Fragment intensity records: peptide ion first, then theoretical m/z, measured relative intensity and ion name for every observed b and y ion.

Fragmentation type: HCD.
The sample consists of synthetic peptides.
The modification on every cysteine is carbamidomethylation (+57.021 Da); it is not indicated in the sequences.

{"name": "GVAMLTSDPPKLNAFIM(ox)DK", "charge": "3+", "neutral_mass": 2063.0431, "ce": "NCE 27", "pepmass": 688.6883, "peak_list": {"147.1128": [5, "y1"], "157.0972": [14, "b2"], "228.1343": [29, "b3"], "359.1747": [7, "b4"], "409.1751": [3, "y3"], "472.2588": [5, "b5"], "573.3065": [3, "b6"], "596.8234": [6, "y10 2+"], "645.3497": [100, "y11 2+"], "669.3276": [4, "y5"], "702.8632": [4, "y12 2+"], "746.3792": [16, "y13 2+"], "796.9031": [62, "y14 2+"], "853.4451": [55, "y15 2+"], "854.4077": [5, "y7"], "918.9653": [21, "y16 2+"], "954.4839": [33, "y17 2+"], "959.4761": [2, "b18 2+"], "967.4918": [4, "y8"], "1097.5659": [2, "b11"], "1192.6394": [3, "y10"], "1289.6923": [8, "y11"]}}

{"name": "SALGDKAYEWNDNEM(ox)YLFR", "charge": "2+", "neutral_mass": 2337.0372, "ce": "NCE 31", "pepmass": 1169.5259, "peak_list": {"159.0764": [8, "b2"], "175.1190": [28, "y1"], "272.1605": [19, "b3"], "322.1874": [23, "y2"], "329.1819": [8, "b4"], "435.2714": [20, "y3"], "444.2089": [34, "b5"], "572.3038": [26, "b6"], "598.3348": [18, "y4"], "643.3409": [100, "b7"], "745.3702": [16, "y5"], "797.3444": [2, "b14 2+"], "806.4043": [46, "b8"], "874.4128": [6, "y6"], "935.4469": [38, "b9"], "947.9250": [20, "y14 2+"], "988.4557": [35, "y7"], "1005.4385": [3, "y15 2+"], "1033.9492": [13, "y16 2+"], "1082.4701": [2, "b18 2+"], "1090.4913": [11, "y17 2+"], "1103.4827": [18, "y8"], "1121.5262": [14, "b10"], "1217.5255": [33, "y9"], "1235.5691": [3, "b11"], "1350.5961": [11, "b12"], "1403.6049": [30, "y10"], "1532.6475": [19, "y11"], "1695.7108": [14, "y12"], "1766.7479": [3, "y13"]}}

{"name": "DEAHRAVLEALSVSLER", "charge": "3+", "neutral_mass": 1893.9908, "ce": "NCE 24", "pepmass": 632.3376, "peak_list": {"175.1190": [3, "y1"], "245.0768": [5, "b2"], "302.1767": [1, "y5 2+"], "304.1616": [4, "y2"], "305.1406": [1, "b5 2+"], "316.1139": [1, "b3"], "340.6592": [3, "b6 2+"], "345.6927": [2, "y6 2+"], "390.1934": [15, "b7 2+"], "402.2347": [3, "y7 2+"], "417.2456": [8, "y3"], "437.7533": [2, "y8 2+"], "446.7354": [17, "b8 2+"], "453.1729": [1, "b4"], "502.2746": [1, "y9 2+"], "504.2776": [37, "y4"], "511.2567": [40, "b9 2+"], "546.7753": [100, "b10 2+"], "558.8166": [2, "y10 2+"], "603.3173": [65, "b11 2+"], "609.2739": [1, "b5"], "646.8333": [30, "b12 2+"], "680.3110": [2, "b6"], "690.3781": [75, "y6"], "696.3675": [4, "b13 2+"], "721.9199": [2, "y13 2+"], "739.8835": [7, "b14 2+"], "779.3795": [6, "b7"], "790.4493": [4, "y14 2+"], "796.4255": [1, "b15 2+"], "803.4622": [21, "y7"], "825.9680": [6, "y15 2+"], "860.9468": [1, "b16 2+"], "874.4993": [13, "y8"], "892.4636": [4, "b8"], "1003.5419": [8, "y9"], "1021.5061": [4, "b9"], "1092.5432": [8, "b10"], "1116.6259": [5, "y10"], "1205.6273": [2, "b11"]}}

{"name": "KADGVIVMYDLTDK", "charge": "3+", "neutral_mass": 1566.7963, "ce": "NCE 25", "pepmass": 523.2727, "peak_list": {"147.1128": [2, "y1"], "262.1397": [3, "y2"], "292.6738": [2, "b6 2+"], "315.1663": [2, "b3"], "342.2080": [7, "b7 2+"], "363.1874": [8, "y3"], "372.1878": [1, "b4"], "377.6845": [10, "y6 2+"], "407.7282": [1, "b8 2+"], "443.2048": [15, "y7 2+"], "471.2562": [38, "b5"], "476.2715": [12, "y4"], "492.7390": [5, "y8 2+"], "584.3402": [100, "b6"], "591.2985": [31, "y5"], "683.4086": [69, "b7"], "754.3618": [88, "y6"], "814.4492": [17, "b8"], "885.4022": [73, "y7"], "984.4706": [21, "y8"], "1092.5394": [2, "b10"]}}

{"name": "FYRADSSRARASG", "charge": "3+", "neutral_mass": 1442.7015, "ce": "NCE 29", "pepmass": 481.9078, "peak_list": {"163.0713": [3, "y2"], "311.1390": [2, "b2"], "352.6935": [1, "y7 2+"], "370.6718": [2, "b6 2+"], "390.2096": [1, "y4"], "396.2096": [100, "y8 2+"], "453.7230": [2, "y9 2+"], "461.2467": [7, "y5"], "467.2401": [3, "b3"], "489.2416": [8, "y10 2+"], "492.2383": [3, "b8 2+"], "641.3260": [4, "b11 2+"], "653.3042": [42, "b5"]}}

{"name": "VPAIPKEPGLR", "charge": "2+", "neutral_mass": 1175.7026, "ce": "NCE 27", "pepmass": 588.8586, "peak_list": {"175.1190": [2, "y1"], "197.1284": [5, "b2"], "268.1656": [27, "b3"], "381.2496": [27, "b4"], "398.7374": [9, "y7 2+"], "442.2773": [11, "y4"], "455.2794": [5, "y8 2+"], "490.7980": [3, "y9 2+"], "539.3244": [44, "y10 2+"], "571.3198": [3, "y5"], "699.4148": [2, "y6"], "735.4399": [5, "b7"], "796.4676": [100, "y7"], "909.5516": [4, "y8"], "980.5887": [9, "y9"], "1002.5983": [1, "b10"], "1077.6415": [2, "y10"]}}

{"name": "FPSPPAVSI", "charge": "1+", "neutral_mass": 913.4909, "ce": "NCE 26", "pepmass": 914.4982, "peak_list": {"245.1284": [3, "b2"], "332.1605": [2, "b3"], "429.2133": [5, "b4"], "486.2922": [4, "y5"], "526.2660": [1, "b5"], "583.3450": [100, "y6"], "597.3031": [13, "b6"], "670.3770": [12, "y7"], "696.3715": [52, "b7"], "767.4298": [6, "y8"], "783.4036": [10, "b8"]}}

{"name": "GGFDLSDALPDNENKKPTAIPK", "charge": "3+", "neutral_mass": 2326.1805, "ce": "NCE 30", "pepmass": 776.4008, "peak_list": {"147.1128": [8, "y1"], "244.1656": [78, "y2"], "262.1186": [7, "b3"], "357.2496": [5, "y3"], "377.1456": [54, "b4"], "490.2296": [12, "b5"], "577.2617": [6, "b6"], "620.3564": [8, "y11 2+"], "626.3872": [13, "y6"], "677.8699": [5, "y12 2+"], "692.2886": [2, "b7"], "726.3963": [100, "y13 2+"], "754.4822": [4, "y7"], "763.3257": [5, "b8"], "782.9383": [23, "y14 2+"], "818.4568": [19, "y15 2+"], "875.9703": [30, "y16 2+"], "919.4863": [84, "y17 2+"], "976.0284": [34, "y18 2+"], "1239.7056": [3, "y11"], "1451.7853": [20, "y13"]}}